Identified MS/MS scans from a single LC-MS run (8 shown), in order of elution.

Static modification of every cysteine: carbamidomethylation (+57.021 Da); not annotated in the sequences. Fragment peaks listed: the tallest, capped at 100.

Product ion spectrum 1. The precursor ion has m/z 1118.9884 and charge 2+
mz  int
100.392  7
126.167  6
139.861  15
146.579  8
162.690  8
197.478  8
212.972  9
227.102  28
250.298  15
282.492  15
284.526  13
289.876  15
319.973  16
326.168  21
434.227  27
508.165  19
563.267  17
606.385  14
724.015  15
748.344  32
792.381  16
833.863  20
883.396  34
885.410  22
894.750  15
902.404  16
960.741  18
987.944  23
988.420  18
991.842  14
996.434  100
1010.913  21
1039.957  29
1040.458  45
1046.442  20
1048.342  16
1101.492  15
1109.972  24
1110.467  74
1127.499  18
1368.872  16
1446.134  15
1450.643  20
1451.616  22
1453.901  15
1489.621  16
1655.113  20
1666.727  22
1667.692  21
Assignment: SASPEVSEGHENQHGQESEAK
How sure: 99%
Other candidates: none close
Modifications: none | Precursor mass error: -0.3 ppm | Bond coverage: 10 of 20
Marked peaks:
* 996.434 = y18²⁺
* 1110.467 = b11
* 1040.458 = y19²⁺+i
* 883.396 = y16²⁺
* 748.344 = y7
* 1039.957 = y19²⁺
* 227.102 = internal PE
* 434.227 = y4
* 1109.972 = precursor-H2O²⁺
* 987.944 = y18-NH3²⁺
* 885.410 = y8
* 1666.727 = y15
* 1450.643 = y13
* 833.863 = y15²⁺
* 1127.499 = y10
* 563.267 = y5
* 1489.621 = b14

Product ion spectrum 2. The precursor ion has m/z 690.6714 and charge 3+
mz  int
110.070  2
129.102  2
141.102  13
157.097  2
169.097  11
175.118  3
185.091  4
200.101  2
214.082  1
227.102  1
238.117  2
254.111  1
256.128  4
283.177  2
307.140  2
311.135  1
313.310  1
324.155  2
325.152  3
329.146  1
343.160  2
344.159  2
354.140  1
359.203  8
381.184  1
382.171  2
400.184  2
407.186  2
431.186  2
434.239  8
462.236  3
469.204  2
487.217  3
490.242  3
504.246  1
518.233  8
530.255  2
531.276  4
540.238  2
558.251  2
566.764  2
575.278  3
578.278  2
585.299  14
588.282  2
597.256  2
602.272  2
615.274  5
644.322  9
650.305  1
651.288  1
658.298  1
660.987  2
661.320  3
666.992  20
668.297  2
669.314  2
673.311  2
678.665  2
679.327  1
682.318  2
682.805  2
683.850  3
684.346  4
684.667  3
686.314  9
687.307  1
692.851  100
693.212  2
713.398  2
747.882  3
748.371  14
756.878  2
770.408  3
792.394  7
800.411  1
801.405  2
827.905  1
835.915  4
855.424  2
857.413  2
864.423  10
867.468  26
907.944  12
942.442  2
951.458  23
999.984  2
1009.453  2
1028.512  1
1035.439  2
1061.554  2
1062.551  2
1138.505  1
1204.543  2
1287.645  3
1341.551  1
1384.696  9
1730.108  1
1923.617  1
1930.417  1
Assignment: APSSGSAQPPEGHPGKPEPSR
How sure: 99%
Other candidates: none close
Modifications: none | Precursor mass error: -0.1 ppm | Bond coverage: 16 of 20
Marked peaks:
* 692.851 = y13²⁺
* 867.468 = y8
* 951.458 = y19²⁺
* 666.992 = y20³⁺
* 748.371 = y14-NH3²⁺
* 585.299 = y5
* 141.102 = a2
* 907.944 = y18²⁺
* 169.097 = b2
* 864.423 = y17²⁺
* 1384.696 = y13
* 644.322 = y12²⁺
* 686.314 = b8
* 434.239 = y8²⁺
* 359.203 = y3
* 518.233 = internal PPEGH
* 792.394 = y15²⁺
* 835.915 = y16²⁺
* 684.346 = y13-NH3²⁺
* 256.128 = b3
* 185.091 = internal PS
* 531.276 = y10²⁺
* 684.667 = precursor-H2O³⁺
* 487.217 = b6
* 1287.645 = y12
* 747.882 = y14-H2O²⁺
* 683.850 = y13-H2O²⁺
* 770.408 = y7
* 325.152 = b4-H2O
* 175.118 = y1
* 469.204 = b6-H2O
* 343.160 = b4
* 540.238 = b7-H2O
* 756.878 = y14²⁺
* 110.070 = immonium H
* 283.177 = internal PGK
* 324.155 = internal PPE
* 713.398 = y6
* 668.297 = b8-H2O
* 855.424 = y17-H2O²⁺
* 942.442 = y19-H2O²⁺
* 558.251 = b7
* 382.171 = b5-H2O
* 400.184 = b5
* 602.272 = b13²⁺
* 530.255 = a7
* 999.984 = y20²⁺
* 157.097 = internal PS-CO
* 1009.453 = b11
* 200.101 = internal AQ
* 1062.551 = y10+i
* 344.159 = internal GSAQ
* 1061.554 = y10
* 238.117 = b3-H2O
* 227.102 = internal PE
* 329.146 = internal PSSG

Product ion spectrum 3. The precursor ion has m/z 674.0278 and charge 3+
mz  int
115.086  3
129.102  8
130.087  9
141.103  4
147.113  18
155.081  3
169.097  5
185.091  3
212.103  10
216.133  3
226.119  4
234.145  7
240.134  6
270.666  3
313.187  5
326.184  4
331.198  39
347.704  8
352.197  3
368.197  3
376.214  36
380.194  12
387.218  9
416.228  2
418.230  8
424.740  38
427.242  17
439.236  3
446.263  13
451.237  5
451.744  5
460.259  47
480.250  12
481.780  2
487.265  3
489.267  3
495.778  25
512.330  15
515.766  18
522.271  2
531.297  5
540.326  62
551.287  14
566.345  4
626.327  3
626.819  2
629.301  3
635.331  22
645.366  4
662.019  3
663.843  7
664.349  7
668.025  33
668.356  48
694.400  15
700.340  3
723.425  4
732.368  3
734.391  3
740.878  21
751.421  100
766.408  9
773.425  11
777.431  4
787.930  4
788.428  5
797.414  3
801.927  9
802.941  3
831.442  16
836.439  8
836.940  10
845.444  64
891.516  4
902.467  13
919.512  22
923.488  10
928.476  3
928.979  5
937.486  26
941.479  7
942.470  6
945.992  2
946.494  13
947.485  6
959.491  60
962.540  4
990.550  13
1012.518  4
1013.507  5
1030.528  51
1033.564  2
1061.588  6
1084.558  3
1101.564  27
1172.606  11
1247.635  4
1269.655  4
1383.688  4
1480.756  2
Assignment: RAAQLPGGPAAAGEQRASPSK
How sure: 99%
Other candidates: none close
Modifications: none | Precursor mass error: +0.3 ppm | Bond coverage: 17 of 20
Marked peaks:
* 751.421 = b8
* 845.444 = b18²⁺
* 540.326 = b5
* 959.491 = y9
* 1030.528 = y10
* 668.356 = precursor-NH3³⁺
* 460.259 = b10²⁺
* 331.198 = y3
* 424.740 = b9²⁺
* 376.214 = b8²⁺
* 668.025 = precursor-H2O³⁺
* 1101.564 = y11
* 937.486 = b20²⁺
* 495.778 = b11²⁺
* 635.331 = y13²⁺
* 919.512 = b10
* 740.878 = y16²⁺
* 147.113 = y1
* 515.766 = y10²⁺
* 427.242 = b4
* 831.442 = b9-NH3
* 694.400 = b7
* 512.330 = a5
* 551.287 = y11²⁺
* 990.550 = b11
* 902.467 = y8
* 480.250 = y9²⁺
* 380.194 = internal PGGPA
* 1172.606 = y12
* 773.425 = y7
* 212.103 = internal PGG
* 923.488 = y20-H2O²⁺
* 836.940 = b18-H2O²⁺+i
* 801.927 = b17²⁺
* 766.408 = b16²⁺
* 387.218 = y7²⁺
* 130.087 = y1-NH3
* 418.230 = y4
* 129.102 = y1-H2O
* 347.704 = b7²⁺
* 836.439 = b18-H2O²⁺
* 664.349 = y14²⁺+i
* 663.843 = y14²⁺
* 234.145 = y2
* 941.479 = y9-H2O
* 942.470 = y9-NH3
* 240.134 = internal PAA
* 1061.588 = b12
* 169.097 = internal PA
* 1013.507 = y10-NH3
* 313.187 = y3-H2O
* 531.297 = b12²⁺
* 928.979 = b20-NH3²⁺
* 645.366 = y6
* 1012.518 = y10-H2O
* 723.425 = a8
* 1269.655 = y13
* 226.119 = internal GPA
* 891.516 = a10
* 1383.688 = y15
* 141.103 = internal PA-CO
* 155.081 = internal PG
* 928.476 = b20-H2O²⁺
* 489.267 = y5
* 732.368 = y16-NH3²⁺
* 185.091 = internal SP
* 487.265 = b11-NH3²⁺
* 734.391 = b8-NH3
* 626.327 = y13-H2O²⁺
* 270.666 = b5²⁺
* 797.414 = y17²⁺
* 216.133 = y2-H2O
* 1480.756 = y16
* 416.228 = b9-NH3²⁺
* 626.819 = y13-NH3²⁺

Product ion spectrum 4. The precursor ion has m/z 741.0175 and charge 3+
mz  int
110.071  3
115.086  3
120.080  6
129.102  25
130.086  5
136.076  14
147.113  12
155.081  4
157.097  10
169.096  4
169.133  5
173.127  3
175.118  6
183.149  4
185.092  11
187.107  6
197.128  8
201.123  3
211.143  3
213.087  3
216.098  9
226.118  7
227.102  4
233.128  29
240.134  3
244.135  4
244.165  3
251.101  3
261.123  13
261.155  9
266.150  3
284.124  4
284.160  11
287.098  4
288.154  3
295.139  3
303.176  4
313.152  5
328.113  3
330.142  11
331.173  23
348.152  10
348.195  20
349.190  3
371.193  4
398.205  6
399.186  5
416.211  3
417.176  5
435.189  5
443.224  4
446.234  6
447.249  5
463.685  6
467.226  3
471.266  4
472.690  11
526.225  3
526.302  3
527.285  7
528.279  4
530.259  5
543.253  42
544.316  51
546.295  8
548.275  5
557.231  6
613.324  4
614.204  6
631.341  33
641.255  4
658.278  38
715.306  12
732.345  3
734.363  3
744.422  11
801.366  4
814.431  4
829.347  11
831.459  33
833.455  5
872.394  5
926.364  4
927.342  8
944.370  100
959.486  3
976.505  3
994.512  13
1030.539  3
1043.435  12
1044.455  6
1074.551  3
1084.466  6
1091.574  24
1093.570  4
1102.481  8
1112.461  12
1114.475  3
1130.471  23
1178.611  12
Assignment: RSSPDDGNDVSPYSLSPVSNK
How sure: 99%
Other candidates: none close
Modifications: none | Precursor mass error: +0.5 ppm | Bond coverage: 16 of 20
Marked peaks:
* 944.370 = b9
* 544.316 = y5
* 543.253 = b5
* 658.278 = b6
* 631.341 = y6
* 831.459 = y8
* 233.128 = internal PY-CO
* 129.102 = y1-H2O
* 1091.574 = y10
* 331.173 = b3
* 1130.471 = b11
* 136.076 = immonium Y
* 994.512 = y9
* 261.123 = internal PY
* 147.113 = y1
* 715.306 = b7
* 1178.611 = y11
* 1043.435 = b10
* 1112.461 = b11-H2O
* 829.347 = b8
* 744.422 = y7
* 472.690 = b9²⁺
* 185.092 = internal SP
* 284.160 = internal VSP
* 157.097 = internal SP-CO
* 261.155 = y2
* 1102.481 = a11
* 197.128 = internal PV
* 927.342 = b9-NH3
* 546.295 = y10²⁺
* 527.285 = y5-NH3
* 557.231 = b11-NH3²⁺
* 614.204 = internal PDDGND
* 398.205 = internal PVSN
* 463.685 = b9-H2O²⁺
* 187.107 = internal VS
* 548.275 = internal PYSLS
* 130.086 = y1-NH3
* 169.133 = internal PV-CO
* 435.189 = internal SPYS
* 399.186 = internal DVSP
* 447.249 = y4
* 287.098 = internal DGN
* 926.364 = b9-H2O
* 303.176 = a3
* 641.255 = b6-NH3
* 814.431 = y8-NH3
* 613.324 = y6-H2O
* 371.193 = internal SPVS
* 169.096 = internal VS-H2O
* 976.505 = y9-H2O
* 251.101 = internal YS
* 266.150 = internal VSP-H2O
* 1074.551 = y10-NH3
* 288.154 = internal SLS
* 201.123 = internal SL
* 526.302 = y5-H2O
* 173.127 = internal SL-CO
* 328.113 = internal PDD
* 526.225 = b5-NH3
* 213.087 = internal PD

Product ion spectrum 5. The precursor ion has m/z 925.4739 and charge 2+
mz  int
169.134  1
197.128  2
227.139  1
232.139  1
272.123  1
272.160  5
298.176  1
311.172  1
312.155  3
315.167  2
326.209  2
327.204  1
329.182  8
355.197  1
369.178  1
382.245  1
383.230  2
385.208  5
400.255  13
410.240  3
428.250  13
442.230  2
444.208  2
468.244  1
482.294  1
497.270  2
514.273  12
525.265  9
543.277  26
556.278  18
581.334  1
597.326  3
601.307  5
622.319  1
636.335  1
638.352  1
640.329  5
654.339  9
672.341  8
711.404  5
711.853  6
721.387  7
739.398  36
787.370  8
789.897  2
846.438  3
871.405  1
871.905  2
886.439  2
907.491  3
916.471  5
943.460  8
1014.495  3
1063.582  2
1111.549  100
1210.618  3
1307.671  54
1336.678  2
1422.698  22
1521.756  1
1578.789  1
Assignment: TGLGVDPVPAGVDASPGGAGR
How sure: 99%
Other candidates: none close
Modifications: none | Precursor mass error: +0.1 ppm | Bond coverage: 15 of 20
Marked peaks:
* 1111.549 = y13
* 1307.671 = y15
* 739.398 = b8
* 543.277 = b6
* 1422.698 = y16
* 556.278 = y13²⁺
* 428.250 = b5
* 400.255 = a5
* 514.273 = y6
* 525.265 = b6-H2O
* 654.339 = y15²⁺
* 787.370 = y9
* 329.182 = b4
* 943.460 = y11
* 672.341 = y8
* 721.387 = b8-H2O
* 711.853 = y16²⁺
* 916.471 = precursor-H2O²⁺
* 385.208 = internal LGVD
* 640.329 = b7
* 711.404 = a8
* 272.160 = b3
* 601.307 = y7
* 410.240 = b5-H2O
* 1210.618 = y14
* 907.491 = b10
* 846.438 = y19²⁺
* 1014.495 = y12
* 312.155 = internal VDP
* 789.897 = y18²⁺
* 886.439 = y10
* 1336.678 = b15
* 1063.582 = b12
* 197.128 = internal PV
* 232.139 = y2
* 169.134 = internal PV-CO
* 622.319 = b7-H2O
* 369.178 = internal GVDP
* 311.172 = b4-H2O
* 1578.789 = y18
* 272.123 = internal GVD
* 1521.756 = y17
* 327.204 = internal GLGV

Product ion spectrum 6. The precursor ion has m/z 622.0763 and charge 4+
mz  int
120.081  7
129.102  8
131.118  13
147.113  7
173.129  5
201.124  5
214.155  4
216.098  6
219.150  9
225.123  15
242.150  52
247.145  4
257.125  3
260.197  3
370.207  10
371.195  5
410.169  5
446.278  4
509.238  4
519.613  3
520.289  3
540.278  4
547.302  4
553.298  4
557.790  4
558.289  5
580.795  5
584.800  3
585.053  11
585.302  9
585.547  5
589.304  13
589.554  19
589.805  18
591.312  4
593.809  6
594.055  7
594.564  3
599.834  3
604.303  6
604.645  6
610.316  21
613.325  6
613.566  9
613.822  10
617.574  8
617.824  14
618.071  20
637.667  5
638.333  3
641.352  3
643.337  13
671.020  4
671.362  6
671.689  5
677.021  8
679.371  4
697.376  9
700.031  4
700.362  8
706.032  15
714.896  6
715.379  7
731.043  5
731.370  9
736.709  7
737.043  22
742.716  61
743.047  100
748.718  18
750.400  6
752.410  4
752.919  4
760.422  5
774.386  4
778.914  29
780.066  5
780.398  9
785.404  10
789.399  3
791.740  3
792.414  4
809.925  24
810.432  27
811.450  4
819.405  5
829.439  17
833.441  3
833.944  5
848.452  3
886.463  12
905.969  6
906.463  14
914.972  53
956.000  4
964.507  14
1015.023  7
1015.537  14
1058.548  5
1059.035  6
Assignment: IQQSTVGNTGAFKDEVLNHWLK
How sure: 99%
Other candidates: none close
Modifications: none | Precursor mass error: -0.0 ppm | Bond coverage: 16 of 21
Marked peaks:
* 914.972 = y16²⁺
* 242.150 = b2
* 778.914 = y13²⁺
* 610.316 = y16³⁺
* 618.071 = precursor-NH3⁴⁺+i
* 748.718 = y20³⁺
* 829.439 = y14²⁺
* 706.032 = y19³⁺
* 225.123 = b2-NH3
* 617.824 = precursor-NH3⁴⁺
* 964.507 = y17²⁺
* 906.463 = y16-NH3²⁺
* 643.337 = y17³⁺
* 886.463 = y15²⁺
* 370.207 = b3
* 780.398 = b21³⁺
* 697.376 = y5
* 129.102 = y1-H2O
* 677.021 = y18³⁺
* 617.574 = precursor-H2O⁴⁺
* 594.055 = y21⁴⁺+i
* 147.113 = y1
* 120.081 = immonium F
* 1015.023 = y18²⁺
* 593.809 = y21⁴⁺
* 714.896 = y11²⁺
* 750.400 = y12²⁺
* 216.098 = internal QS
* 905.969 = y16-H2O²⁺
* 173.129 = internal TV-CO
* 558.289 = b5
* 1058.548 = y19²⁺
* 201.124 = internal TV
* 591.312 = y15³⁺
* 956.000 = y17-NH3²⁺
* 540.278 = b5-H2O
* 553.298 = y14³⁺
* 214.155 = a2
* 446.278 = y3
* 519.613 = y13³⁺
* 260.197 = y2
* 641.352 = y10²⁺
* 257.125 = internal QQ

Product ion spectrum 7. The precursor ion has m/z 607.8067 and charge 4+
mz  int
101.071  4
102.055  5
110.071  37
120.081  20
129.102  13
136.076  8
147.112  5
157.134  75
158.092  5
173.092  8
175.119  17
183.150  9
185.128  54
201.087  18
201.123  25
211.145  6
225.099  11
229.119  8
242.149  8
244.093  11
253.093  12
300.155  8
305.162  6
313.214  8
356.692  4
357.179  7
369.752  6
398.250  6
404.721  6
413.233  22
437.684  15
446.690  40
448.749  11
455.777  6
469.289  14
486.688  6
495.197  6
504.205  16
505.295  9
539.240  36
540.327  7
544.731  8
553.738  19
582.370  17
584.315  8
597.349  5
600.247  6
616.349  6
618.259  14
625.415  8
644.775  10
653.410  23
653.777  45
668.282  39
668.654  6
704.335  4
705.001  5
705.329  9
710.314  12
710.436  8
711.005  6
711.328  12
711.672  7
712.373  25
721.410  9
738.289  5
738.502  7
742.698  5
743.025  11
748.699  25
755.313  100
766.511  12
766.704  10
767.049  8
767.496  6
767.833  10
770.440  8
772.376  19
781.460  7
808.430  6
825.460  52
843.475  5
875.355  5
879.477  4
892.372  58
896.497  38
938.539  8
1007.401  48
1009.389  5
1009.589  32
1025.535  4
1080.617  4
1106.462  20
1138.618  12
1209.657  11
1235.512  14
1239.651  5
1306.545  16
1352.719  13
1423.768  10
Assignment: LALQRALQDIAEVDHSEGCFR
How sure: 99%
Other candidates: none close
Modifications: only the fixed ones | Precursor mass error: +0.5 ppm | Bond coverage: 16 of 20
Marked peaks:
* 755.313 = y6
* 157.134 = a2
* 892.372 = y7
* 185.128 = b2
* 1007.401 = y8
* 653.777 = y11²⁺
* 446.690 = y7²⁺
* 668.282 = y5
* 110.071 = immonium H
* 539.240 = y4
* 1009.589 = b9
* 201.123 = internal DI-CO
* 748.699 = y19³⁺
* 653.410 = b6
* 120.081 = immonium F
* 1106.462 = y9
* 553.738 = y9²⁺
* 772.376 = y20³⁺
* 201.087 = internal AE
* 582.370 = b5
* 175.119 = y1
* 504.205 = y8²⁺
* 1306.545 = y11
* 437.684 = y7-H2O²⁺
* 1235.512 = y10
* 618.259 = y10²⁺
* 469.289 = internal ALQR
* 710.314 = y12²⁺
* 253.093 = internal DH
* 244.093 = internal QD
* 225.099 = internal HS
* 767.833 = y13²⁺
* 644.775 = y11-H2O²⁺
* 505.295 = b9²⁺
* 242.149 = internal LQ
* 544.731 = y9-H2O²⁺
* 229.119 = internal DI
* 300.155 = internal DIA
* 173.092 = internal AE-CO
* 625.415 = a6
* 357.179 = internal LQD
* 398.250 = internal LQR
* 711.005 = y18³⁺
* 495.197 = y8-H2O²⁺
* 305.162 = y2-NH3
* 738.289 = y6-NH3
* 158.092 = y1-NH3
* 597.349 = b11²⁺
* 875.355 = y7-NH3
* 102.055 = immonium E
* 101.071 = immonium Q

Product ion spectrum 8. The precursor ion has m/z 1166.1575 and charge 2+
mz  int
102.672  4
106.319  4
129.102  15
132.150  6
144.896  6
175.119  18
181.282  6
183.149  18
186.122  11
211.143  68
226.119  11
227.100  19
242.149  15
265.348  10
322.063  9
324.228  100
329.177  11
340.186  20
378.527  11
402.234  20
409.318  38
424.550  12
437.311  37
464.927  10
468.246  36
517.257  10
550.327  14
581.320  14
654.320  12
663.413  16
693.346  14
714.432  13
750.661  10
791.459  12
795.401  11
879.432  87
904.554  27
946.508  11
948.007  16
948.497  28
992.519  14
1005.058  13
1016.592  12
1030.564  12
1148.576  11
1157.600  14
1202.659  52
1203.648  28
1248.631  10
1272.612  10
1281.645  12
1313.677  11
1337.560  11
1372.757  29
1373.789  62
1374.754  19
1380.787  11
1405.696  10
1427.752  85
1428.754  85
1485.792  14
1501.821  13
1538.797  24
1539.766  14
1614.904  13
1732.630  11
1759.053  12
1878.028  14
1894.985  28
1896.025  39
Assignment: LPLLPELQPQPLLPQHDSPAK
How sure: 99%
Other candidates: none close
Modifications: none | Precursor mass error: +0.3 ppm | Bond coverage: 11 of 20
Marked peaks:
* 324.228 = b3
* 879.432 = y8
* 1427.752 = y13
* 1428.754 = y13+i
* 211.143 = b2
* 1202.659 = y11
* 409.318 = a4
* 437.311 = b4
* 468.246 = internal PELQ
* 1894.985 = y17
* 904.554 = b8
* 1538.797 = y14-NH3
* 402.234 = y4
* 340.186 = internal LPE
* 183.149 = a2
* 948.007 = y17²⁺
* 663.413 = b6
* 129.102 = y1-H2O
* 242.149 = internal LQ
* 992.519 = y9
* 550.327 = internal PLLPE
* 654.320 = y6
* 226.119 = internal QP
* 1313.677 = y12-NH3
* 517.257 = y5

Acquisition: Sample details: run type: standard. Tandem mass spectra were obtained by HCD. Sample: chemically synthesised peptides.